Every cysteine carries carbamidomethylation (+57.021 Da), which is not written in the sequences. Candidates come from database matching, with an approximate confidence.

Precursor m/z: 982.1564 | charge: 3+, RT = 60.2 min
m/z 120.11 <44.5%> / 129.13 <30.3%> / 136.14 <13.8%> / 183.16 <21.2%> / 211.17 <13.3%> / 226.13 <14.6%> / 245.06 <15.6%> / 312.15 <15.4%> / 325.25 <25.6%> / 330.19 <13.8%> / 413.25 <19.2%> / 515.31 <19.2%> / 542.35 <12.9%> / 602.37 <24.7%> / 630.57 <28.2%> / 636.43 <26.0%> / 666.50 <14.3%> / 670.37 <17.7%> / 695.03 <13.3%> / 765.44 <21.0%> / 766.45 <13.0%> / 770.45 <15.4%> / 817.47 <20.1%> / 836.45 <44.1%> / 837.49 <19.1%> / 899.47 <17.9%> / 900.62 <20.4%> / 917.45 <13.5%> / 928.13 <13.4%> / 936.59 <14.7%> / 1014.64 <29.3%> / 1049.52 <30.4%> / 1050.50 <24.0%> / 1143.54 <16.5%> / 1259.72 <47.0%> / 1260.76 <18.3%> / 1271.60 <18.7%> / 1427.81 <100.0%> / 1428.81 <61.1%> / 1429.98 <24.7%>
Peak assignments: 120.11 -> immonium F; 312.15 -> b3-NH3; 515.31 -> b5; 602.37 -> b6; 630.57 -> y12++; 636.43 -> y6; 765.44 -> y7; 766.45 -> y7 iso1; 770.45 -> b8; 836.45 -> y8; 899.47 -> b9; 917.45 -> y9-H2O; 1014.64 -> b10 or y19-H2O++; 1049.52 -> y10; 1050.50 -> y10 iso1; 1143.54 -> b11; 1259.72 -> y12; 1260.76 -> y12 iso1; 1271.60 -> b12; 1427.81 -> y14; 1428.81 -> y14 iso1
Best candidate: KLSDASPAEDEQFVPAPLNVAETSSSVR 90%
Modified residues: none; Calculated mass: 2943.4462 Da; Error: +0.4 ppm; Species: Mus musculus; Termini: one end was not made by the enzyme

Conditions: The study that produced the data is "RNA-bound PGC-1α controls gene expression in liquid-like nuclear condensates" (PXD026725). The sample was taken from Mus musculus. Peptides were produced with trypsin as the protease. The fragment scans are low resolution (about ±0.5 m/z).